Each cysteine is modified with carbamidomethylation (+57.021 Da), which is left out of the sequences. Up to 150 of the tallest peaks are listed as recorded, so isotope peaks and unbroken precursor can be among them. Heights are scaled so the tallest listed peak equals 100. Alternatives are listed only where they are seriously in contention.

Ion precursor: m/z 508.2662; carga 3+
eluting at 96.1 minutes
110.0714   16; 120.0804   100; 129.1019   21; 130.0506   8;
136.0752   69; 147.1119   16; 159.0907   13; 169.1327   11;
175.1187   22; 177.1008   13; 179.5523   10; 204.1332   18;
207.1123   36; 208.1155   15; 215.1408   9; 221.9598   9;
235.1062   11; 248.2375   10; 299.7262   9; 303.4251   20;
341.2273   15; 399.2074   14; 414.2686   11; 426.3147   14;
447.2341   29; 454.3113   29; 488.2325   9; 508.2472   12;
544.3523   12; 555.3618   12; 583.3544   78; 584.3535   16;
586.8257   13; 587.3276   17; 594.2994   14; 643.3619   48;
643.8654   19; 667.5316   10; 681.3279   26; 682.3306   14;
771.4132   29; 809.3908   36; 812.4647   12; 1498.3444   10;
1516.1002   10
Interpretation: RLAIEMGASFGWGK
Match confidence: 0.99
Modified residues: none | Theoretical neutral mass: 1521.7762 Da | Precursor mass error: +0.4 ppm | Backbone bonds with an ion: 10 of 13 | Protein: Transketolase (BATR1942_06975, A0ABM5LWU4) | Protein positions: 610-623 | Organism: Bacillus atrophaeus | Measured neutral mass: 1521.777 Da | Order not fixed by the main ion series: R1-A3, G11-W12
Peaks accounted for:
120.0804	F immonium
129.1019	y1-H2O
147.1119	y1
159.0907	W immonium
204.1332	y2
207.1123	int. SF-CO
235.1062	int. SF
341.2273	b3
426.3147	a4
447.2341	y4
454.3113	b4
555.3618	a5
583.3544	b5
584.3535	b5 isotope
594.2994	y5
681.3279	y6
682.3306	y6 isotope
771.4132	b7
809.3908	y8

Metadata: The origin of the sample is Bacillus atrophaeus ATCC 9372. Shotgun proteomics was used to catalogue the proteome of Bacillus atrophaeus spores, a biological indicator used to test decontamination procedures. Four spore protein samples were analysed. Sample conditions: strain: ATCC 9372; material: spores; extract: SDS-PAGE single band, trypsin digest. Cleaved with trypsin. The peptides were measured on Q Exactive HF.